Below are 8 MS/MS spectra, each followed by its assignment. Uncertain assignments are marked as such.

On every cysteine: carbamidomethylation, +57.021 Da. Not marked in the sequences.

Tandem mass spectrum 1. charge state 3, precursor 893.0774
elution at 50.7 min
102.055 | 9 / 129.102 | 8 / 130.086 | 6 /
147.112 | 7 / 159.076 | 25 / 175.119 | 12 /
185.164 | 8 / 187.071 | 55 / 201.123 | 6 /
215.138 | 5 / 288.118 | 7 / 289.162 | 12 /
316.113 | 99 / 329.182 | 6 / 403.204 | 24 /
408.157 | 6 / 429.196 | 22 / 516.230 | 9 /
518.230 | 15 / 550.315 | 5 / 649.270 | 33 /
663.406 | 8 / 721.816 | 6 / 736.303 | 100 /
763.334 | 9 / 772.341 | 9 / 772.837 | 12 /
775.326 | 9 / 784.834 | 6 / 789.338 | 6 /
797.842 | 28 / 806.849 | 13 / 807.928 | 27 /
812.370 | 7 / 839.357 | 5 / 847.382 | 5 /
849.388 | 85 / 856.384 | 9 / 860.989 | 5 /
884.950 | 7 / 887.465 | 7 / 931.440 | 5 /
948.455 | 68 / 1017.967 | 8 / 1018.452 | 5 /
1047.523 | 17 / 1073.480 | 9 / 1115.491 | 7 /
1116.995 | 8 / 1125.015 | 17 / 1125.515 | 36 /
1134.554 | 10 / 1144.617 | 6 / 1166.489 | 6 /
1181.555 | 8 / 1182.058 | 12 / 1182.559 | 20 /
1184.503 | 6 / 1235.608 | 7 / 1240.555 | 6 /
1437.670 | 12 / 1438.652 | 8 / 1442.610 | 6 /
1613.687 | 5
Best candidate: DAELSQMQSHISDTSVVLSMDNNR [firm]
Calculated monoisotopic mass: 2676.2119 Da; Precursor neutral mass: 2676.210 Da
Interpreted peaks: 102.055 [E immonium] | 159.076 [a2+] | 175.119 [y1+] | 187.071 [b2+] | 201.123 [internal-LS] | 288.118 [a3+] | 289.162 [y2+] | 316.113 [b3+] | 329.182 [internal-LSQ] | 403.204 [y3+] | 429.196 [b4+] | 516.230 [b5+] | 518.230 [y4+] | 649.270 [y5+] | 721.816 [b13++] | 736.303 [y6+] | 763.334 [b14-H2O++] | 772.341 [b14++] | 772.837 [b14++ isotope] | 775.326 [b7+] | 806.849 [b15-H2O++] | 849.388 [y7+] | 856.384 [b16-H2O++] | 948.455 [y8+] | 1047.523 [y9+] | 1125.015 [y20++] | 1125.515 [y20++ isotope] | 1134.554 [y10+] | 1181.555 [y21++] | 1182.058 [y21++ isotope] | 1182.559 [y21++ 2nd isotope] | 1235.608 [y11+] | 1240.555 [b11+] | 1437.670 [y13+] | 1442.610 [b13+]

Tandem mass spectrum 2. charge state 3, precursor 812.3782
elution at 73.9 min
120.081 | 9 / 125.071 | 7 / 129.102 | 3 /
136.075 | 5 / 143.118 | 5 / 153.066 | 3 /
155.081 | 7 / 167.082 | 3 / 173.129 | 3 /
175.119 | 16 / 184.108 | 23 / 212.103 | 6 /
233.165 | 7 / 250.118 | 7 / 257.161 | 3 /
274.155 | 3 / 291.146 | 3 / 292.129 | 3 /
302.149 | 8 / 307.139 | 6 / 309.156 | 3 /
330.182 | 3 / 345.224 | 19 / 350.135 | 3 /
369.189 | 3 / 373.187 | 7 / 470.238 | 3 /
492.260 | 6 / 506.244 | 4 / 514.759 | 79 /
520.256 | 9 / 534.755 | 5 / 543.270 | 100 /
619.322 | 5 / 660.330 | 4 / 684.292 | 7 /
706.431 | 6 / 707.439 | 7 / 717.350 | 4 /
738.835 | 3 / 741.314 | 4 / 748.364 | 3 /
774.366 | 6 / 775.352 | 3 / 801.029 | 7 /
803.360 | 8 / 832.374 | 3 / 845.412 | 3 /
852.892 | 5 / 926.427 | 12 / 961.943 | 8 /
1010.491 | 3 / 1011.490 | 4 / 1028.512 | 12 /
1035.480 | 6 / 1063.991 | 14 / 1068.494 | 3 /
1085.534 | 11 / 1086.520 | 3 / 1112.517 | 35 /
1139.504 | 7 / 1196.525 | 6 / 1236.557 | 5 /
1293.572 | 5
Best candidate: NPPGFAFVEFEDPRDAEDAVRG [firm]
Calculated monoisotopic mass: 2434.1190 Da; Precursor neutral mass: 2434.113 Da
Interpreted peaks: 120.081 [F immonium] | 155.081 [internal-PG] | 184.108 [a2+] | 212.103 [b2+] | 291.146 [b3-H2O+] | 292.129 [b3-NH3+] | 302.149 [internal-PGF] | 309.156 [b3+] | 369.189 [internal-DPR] | 373.187 [internal-PGFA] | 470.238 [internal-PPGFA] | 520.256 [internal-PGFAF] | 534.755 [y10-NH3++] | 543.270 [y10++] | 619.322 [internal-PGFAFV] | 684.292 [internal-PRDAED] | 717.350 [y7+] | 738.835 [y13++] | 774.366 [y21+++] | 803.360 [y14++] | 832.374 [y8+] | 852.892 [y15++] | 926.427 [y16++] | 961.943 [y17++] | 1035.480 [y18++] | 1063.991 [y19++] | 1068.494 [y10-NH3+] | 1085.534 [y10+] | 1112.517 [y20++]

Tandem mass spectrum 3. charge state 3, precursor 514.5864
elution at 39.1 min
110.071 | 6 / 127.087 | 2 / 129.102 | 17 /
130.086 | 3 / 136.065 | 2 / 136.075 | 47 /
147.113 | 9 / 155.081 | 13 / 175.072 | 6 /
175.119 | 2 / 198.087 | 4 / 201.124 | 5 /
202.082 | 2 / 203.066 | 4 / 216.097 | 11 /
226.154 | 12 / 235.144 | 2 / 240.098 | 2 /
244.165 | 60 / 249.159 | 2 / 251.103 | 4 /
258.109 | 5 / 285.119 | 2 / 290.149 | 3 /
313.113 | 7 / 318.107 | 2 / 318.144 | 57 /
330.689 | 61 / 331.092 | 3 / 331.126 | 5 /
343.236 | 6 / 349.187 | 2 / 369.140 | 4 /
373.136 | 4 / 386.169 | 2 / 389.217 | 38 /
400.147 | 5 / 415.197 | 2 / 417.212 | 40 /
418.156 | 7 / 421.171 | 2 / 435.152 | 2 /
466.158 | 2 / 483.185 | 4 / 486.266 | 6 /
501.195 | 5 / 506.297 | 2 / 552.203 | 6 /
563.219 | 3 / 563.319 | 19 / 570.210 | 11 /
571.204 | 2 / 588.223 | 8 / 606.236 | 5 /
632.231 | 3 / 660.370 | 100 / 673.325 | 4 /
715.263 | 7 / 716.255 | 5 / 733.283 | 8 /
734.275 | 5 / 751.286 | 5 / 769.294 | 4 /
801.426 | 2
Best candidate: N(deam)SQSTSYLPGYVPK [good]; or NSQ(deam)STSYLPGYVPK [speculative]
These differ only in where the modification sits.
Calculated monoisotopic mass: 1540.7409 Da; Precursor neutral mass: 1540.737 Da
Interpreted peaks, taking the likeliest candidate: 127.087 [internal-PG-CO] | 129.102 [y1-H2O+] | 130.086 [y1-NH3+] | 136.075 [Y immonium] | 147.113 [y1+] | 155.081 [internal-PG] | 175.072 [a2+] | 198.087 [internal-SQ-H2O] | 203.066 [b2+] | 216.097 [internal-SQ] | 226.154 [y2-H2O+] | 244.165 [y2+] | 251.103 [internal-SY] | 313.113 [b3-H2O+] | 318.144 [internal-PGY] | 330.689 [y6++] | 331.126 [b3+] | 343.236 [y3+] | 400.147 [b4-H2O+] | 417.212 [internal-PGYV] | 418.156 [b4+] | 501.195 [b5-H2O+] | 506.297 [y4+] | 563.319 [y5+] | 588.223 [b6-H2O+] | 606.236 [b6+] | 660.370 [y6+] | 751.286 [b7-H2O+] | 769.294 [b7+]

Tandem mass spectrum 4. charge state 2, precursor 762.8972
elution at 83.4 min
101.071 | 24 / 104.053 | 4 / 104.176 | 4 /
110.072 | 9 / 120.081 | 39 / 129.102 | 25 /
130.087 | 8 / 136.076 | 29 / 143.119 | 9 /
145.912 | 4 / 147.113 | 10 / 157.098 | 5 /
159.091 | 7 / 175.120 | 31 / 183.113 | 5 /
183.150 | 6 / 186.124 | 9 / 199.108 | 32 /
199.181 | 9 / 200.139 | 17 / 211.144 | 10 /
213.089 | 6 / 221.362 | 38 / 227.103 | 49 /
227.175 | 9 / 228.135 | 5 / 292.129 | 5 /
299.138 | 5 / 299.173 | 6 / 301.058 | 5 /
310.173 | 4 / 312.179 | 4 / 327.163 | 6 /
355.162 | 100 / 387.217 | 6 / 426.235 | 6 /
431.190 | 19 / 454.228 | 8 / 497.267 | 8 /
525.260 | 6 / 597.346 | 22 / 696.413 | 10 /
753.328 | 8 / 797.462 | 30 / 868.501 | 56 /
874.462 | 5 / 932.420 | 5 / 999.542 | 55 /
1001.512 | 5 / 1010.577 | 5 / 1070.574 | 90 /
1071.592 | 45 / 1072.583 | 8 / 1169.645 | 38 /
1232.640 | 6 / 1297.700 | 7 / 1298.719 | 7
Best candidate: PEQVAMATVTALHR with an M+1 precursor [good]
Calculated monoisotopic mass: 1522.7926 Da; Precursor neutral mass: 1523.780 Da (M+1 peak)
Interpreted peaks: 101.071 [Q immonium] | 104.053 [M immonium] | 110.072 [H immonium] | 175.120 [y1+] | 199.108 [a2+] | 200.139 [internal-QV-CO] | 227.103 [b2+] | 228.135 [internal-QV] | 299.173 [internal-QVA] | 312.179 [y2+] | 327.163 [a3+] | 355.162 [b3+] | 426.235 [y8-NH3++] | 454.228 [b4+] | 525.260 [b5+] | 597.346 [y5+] | 696.413 [y6+] | 797.462 [y7+] | 868.501 [y8+] | 999.542 [y9+] | 1070.574 [y10+] | 1169.645 [y11+] | 1297.700 [y12+]

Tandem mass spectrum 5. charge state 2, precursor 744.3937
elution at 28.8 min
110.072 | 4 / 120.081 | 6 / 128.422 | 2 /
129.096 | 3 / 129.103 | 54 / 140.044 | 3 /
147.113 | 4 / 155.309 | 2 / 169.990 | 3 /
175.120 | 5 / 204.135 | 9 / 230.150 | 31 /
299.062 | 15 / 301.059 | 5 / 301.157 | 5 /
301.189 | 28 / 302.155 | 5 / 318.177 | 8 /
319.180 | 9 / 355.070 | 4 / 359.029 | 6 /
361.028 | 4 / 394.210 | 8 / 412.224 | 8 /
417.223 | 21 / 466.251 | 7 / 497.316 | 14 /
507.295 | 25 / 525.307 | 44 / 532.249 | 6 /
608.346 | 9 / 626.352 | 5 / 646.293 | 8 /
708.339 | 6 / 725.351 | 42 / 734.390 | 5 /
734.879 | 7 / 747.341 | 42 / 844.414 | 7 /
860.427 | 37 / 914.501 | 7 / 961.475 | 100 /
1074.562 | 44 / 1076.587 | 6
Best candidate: (carb)-KNKITITNDQNR [fair]; or KNK(carb)ITITNDQNR [speculative]
These differ only in where the modification sits.
Precursor neutral mass: 1486.773 Da
Interpreted peaks, taking the likeliest candidate: 175.120 [y1+] | 417.223 [y3+] | 532.249 [y4+] | 646.293 [y5+] | 747.341 [y6+] | 860.427 [y7+] | 961.475 [y8+] | 1074.562 [y9+]

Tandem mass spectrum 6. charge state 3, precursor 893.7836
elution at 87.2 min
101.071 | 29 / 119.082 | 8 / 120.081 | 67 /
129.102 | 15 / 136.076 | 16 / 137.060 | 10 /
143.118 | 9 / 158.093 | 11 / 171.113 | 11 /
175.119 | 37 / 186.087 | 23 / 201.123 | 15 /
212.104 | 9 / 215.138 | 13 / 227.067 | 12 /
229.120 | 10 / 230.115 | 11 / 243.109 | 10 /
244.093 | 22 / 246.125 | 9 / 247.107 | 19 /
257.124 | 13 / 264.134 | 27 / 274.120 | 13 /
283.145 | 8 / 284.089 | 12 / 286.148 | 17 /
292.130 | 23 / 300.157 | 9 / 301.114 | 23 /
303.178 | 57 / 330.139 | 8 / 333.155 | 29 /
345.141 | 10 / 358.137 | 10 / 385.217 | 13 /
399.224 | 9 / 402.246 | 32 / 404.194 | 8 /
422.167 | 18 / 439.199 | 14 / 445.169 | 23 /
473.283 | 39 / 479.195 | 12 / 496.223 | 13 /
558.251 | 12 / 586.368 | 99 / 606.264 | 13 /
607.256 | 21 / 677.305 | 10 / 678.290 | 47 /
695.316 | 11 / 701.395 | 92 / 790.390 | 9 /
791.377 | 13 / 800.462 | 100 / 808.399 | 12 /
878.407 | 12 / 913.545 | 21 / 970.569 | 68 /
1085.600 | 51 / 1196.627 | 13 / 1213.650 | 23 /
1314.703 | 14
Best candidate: QYFGQALSGGQDLTQDGLVDLAVGAR [firm]
Calculated monoisotopic mass: 2678.3300 Da; Precursor neutral mass: 2678.329 Da
Interpreted peaks: 101.071 [a1+] | 120.081 [F immonium] | 136.076 [Y immonium] | 143.118 [internal-GL-CO] | 158.093 [y1-NH3+] | 171.113 [internal-GL] | 175.119 [y1+] | 186.087 [internal-GQ] | 201.123 [internal-LS] | 212.104 [internal-TQ-H2O] | 215.138 [internal-LT] | 229.120 [internal-DL] | 230.115 [internal-TQ] | 243.109 [internal-GGQ] | 244.093 [internal-QD] | 257.124 [internal-GQA] | 264.134 [a2+] | 274.120 [b2-H2O+] | 286.148 [y3-NH3+] | 292.130 [b2+] | 300.157 [internal-DLA] | 301.114 [internal-GQD] | 303.178 [y3+] | 330.139 [internal-SGGQ] | 333.155 [internal-FGQ] | 345.141 [internal-TQD] | 358.137 [internal-GGQD] | 385.217 [y4-NH3+] | 399.224 [internal-VDLA] | 402.246 [y4+] | 404.194 [internal-FGQA] | 422.167 [b3-NH3+] | 439.199 [b3+] | 473.283 [y5+] | 479.195 [b4-NH3+] | 496.223 [b4+] | 586.368 [y6+] | 606.264 [b5-H2O+] | 607.256 [b5-NH3+] | 677.305 [b6-H2O+] | 678.290 [b6-NH3+] | 695.316 [b6+] | 701.395 [y7+] | 790.390 [b7-H2O+] | 791.377 [b7-NH3+] | 800.462 [y8+] | 808.399 [b7+] | 878.407 [b8-NH3+] | 913.545 [y9+] | 970.569 [y10+] | 1085.600 [y11+] | 1196.627 [y12-NH3+] | 1213.650 [y12+] | 1314.703 [y13+]

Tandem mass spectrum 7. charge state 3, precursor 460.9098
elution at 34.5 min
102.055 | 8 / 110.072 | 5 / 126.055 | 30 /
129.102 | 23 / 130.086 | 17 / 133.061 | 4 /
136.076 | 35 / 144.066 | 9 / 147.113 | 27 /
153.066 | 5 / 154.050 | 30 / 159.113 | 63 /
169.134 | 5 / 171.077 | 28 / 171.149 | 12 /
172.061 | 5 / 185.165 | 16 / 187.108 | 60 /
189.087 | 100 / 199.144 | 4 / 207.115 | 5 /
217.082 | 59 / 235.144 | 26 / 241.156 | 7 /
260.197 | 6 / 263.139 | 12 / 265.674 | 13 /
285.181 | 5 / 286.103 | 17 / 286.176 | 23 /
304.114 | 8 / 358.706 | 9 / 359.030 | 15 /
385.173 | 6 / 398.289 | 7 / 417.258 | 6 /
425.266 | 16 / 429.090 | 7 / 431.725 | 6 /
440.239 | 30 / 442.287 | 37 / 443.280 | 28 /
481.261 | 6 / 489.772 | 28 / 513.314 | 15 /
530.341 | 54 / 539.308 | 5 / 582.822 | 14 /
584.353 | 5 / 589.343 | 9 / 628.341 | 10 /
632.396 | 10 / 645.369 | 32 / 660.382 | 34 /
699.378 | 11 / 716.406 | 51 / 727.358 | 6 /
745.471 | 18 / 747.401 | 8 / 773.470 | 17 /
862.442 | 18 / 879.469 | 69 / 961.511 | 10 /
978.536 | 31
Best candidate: SESVVYADIRKN [firm]
Calculated monoisotopic mass: 1379.7045 Da; Precursor neutral mass: 1379.708 Da
Interpreted peaks: 102.055 [E immonium] | 133.061 [y1+] | 136.076 [Y immonium] | 159.113 [internal-SV-CO] | 171.149 [internal-VV-CO] | 187.108 [internal-SV] | 189.087 [a2+] | 199.144 [internal-VV] | 217.082 [b2+] | 235.144 [internal-VY-CO] | 263.139 [internal-VY] | 265.674 [y4++] | 286.103 [b3-H2O+] | 286.176 [internal-SVV] | 304.114 [b3+] | 358.706 [y6++] | 385.173 [b4-H2O+] | 398.289 [internal-IRK] | 417.258 [y3+] | 431.725 [y7-NH3++] | 440.239 [y7++] | 481.261 [y8-NH3++] | 489.772 [y8++] | 513.314 [y4-NH3+] | 530.341 [y4+] | 539.308 [y9++] | 582.822 [y10++] | 628.341 [y5-NH3+] | 645.369 [y5+] | 699.378 [y6-NH3+] | 716.406 [y6+] | 862.442 [y7-NH3+] | 879.469 [y7+] | 961.511 [y8-NH3+] | 978.536 [y8+]

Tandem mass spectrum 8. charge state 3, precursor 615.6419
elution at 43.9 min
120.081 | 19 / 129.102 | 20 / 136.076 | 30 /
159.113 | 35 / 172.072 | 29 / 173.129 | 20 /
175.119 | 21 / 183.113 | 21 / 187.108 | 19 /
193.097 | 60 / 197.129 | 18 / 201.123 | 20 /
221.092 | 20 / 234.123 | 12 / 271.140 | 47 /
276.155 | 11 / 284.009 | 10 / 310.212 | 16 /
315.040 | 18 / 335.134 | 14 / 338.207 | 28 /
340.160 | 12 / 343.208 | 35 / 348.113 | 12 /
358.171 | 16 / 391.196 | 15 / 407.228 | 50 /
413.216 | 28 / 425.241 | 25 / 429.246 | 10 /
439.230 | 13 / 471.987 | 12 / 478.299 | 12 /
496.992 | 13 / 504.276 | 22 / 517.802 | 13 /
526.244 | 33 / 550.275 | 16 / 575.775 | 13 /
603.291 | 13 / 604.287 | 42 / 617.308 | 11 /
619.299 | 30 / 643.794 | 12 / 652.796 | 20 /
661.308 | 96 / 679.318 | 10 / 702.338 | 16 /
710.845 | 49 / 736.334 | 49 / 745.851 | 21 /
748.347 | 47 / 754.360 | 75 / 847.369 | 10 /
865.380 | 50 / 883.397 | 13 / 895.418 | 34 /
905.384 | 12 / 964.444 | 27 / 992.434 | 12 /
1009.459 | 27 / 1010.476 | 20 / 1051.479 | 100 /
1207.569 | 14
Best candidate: (pyro)-QLLSVNGVSVEGEHHEK [firm]
Calculated monoisotopic mass: 1843.9064 Da; Precursor neutral mass: 1843.904 Da
Interpreted peaks: 129.102 [y1-H2O+] | 159.113 [internal-SV-CO] | 172.072 [internal-NG] | 173.129 [internal-LS-CO] | 183.113 [internal-LS-H2O] | 187.108 [internal-SV] | 197.129 [a2+] | 201.123 [internal-LS] | 271.140 [internal-VNG] | 276.155 [y2+] | 310.212 [a3+] | 338.207 [b3+] | 340.160 [y5++] | 358.171 [internal-SVNG] | 407.228 [b4-H2O+] | 413.216 [y3+] | 425.241 [b4+] | 526.244 [y9++] | 550.275 [y4+] | 575.775 [y10++] | 604.287 [y11++] | 652.796 [y12-NH3++] | 661.308 [y12++] | 679.318 [y5+] | 702.338 [y13-NH3++] | 710.845 [y13++] | 736.334 [y6+] | 745.851 [y14-NH3++] | 754.360 [y14++] | 847.369 [y7-H2O+] | 865.380 [y7+] | 964.444 [y8+] | 1051.479 [y9+] | 1207.569 [y11+]

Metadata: Derived from Homo sapiens. Fragmented using HCD.